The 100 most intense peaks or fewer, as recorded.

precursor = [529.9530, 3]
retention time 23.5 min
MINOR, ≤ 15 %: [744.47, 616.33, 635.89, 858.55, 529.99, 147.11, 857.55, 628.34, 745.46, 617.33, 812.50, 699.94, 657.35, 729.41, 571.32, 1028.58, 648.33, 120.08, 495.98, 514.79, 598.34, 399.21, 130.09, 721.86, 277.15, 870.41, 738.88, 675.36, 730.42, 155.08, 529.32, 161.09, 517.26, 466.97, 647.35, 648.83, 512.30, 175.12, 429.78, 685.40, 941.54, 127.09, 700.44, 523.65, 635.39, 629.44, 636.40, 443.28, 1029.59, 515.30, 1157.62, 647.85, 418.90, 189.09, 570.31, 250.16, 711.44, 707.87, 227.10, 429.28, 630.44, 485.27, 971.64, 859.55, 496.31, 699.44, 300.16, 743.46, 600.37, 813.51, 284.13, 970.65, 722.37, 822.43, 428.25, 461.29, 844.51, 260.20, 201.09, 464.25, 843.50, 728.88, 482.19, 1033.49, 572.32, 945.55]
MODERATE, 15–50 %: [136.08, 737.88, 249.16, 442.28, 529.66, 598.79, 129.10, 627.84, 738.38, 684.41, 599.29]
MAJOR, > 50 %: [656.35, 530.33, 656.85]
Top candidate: LYGPESEKLEPGLR (0.99)
Theoretical neutral mass: 1586.8304 Da | Precursor error: +4.2 ppm | Backbone bonds with an ion: 11 of 13 | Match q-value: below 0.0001 | Species: Cellulophaga lytica | Order not fixed by the main ion series: P11-L13
Annotated peaks:
656.35: y12++
656.85: y12++ 13C
136.08: immonium Y
737.88: y13++
249.16: a2
442.28: y4
627.84: y11++
738.38: y13++ 13C
684.41: y6
628.34: y11++ 13C
812.50: y7
657.35: y12++ 13C2
571.32: y5
1028.58: y9
514.79: y9++
277.15: b2
738.88: y13++ 13C2
155.08: int. GP
647.35: y12-H2O++
175.12: y1
941.54: y8
127.09: int. GP-CO
443.28: y4 13C
1157.62: y10
647.85: y12-H2O++ 13C
250.16: a2 13C
227.10: int. PE
284.13: int. GPE
728.88: y13-H2O++
572.32: y5 13C
Further peaks fit a co-eluting peptide: TSKAEVIIDKQLLK, charge 3, m/z 529.32; its peaks: y1 147.11, b2 189.09, y2 260.20, b5 517.26, b6 616.33, y5 629.44, b7 729.41, y6 744.47, y7 857.55

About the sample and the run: Organisms in this study: Cellulophaga lytica and Pseudosulfitobacter pseudonitzschiae. Conditions of this sample: material: cells from agar colonies; medium: RMAR agar (1.2% agar). Proteolysis: trypsin. Peptides were fragmented with HCD and the spectra were recorded on Orbitrap Exploris 480.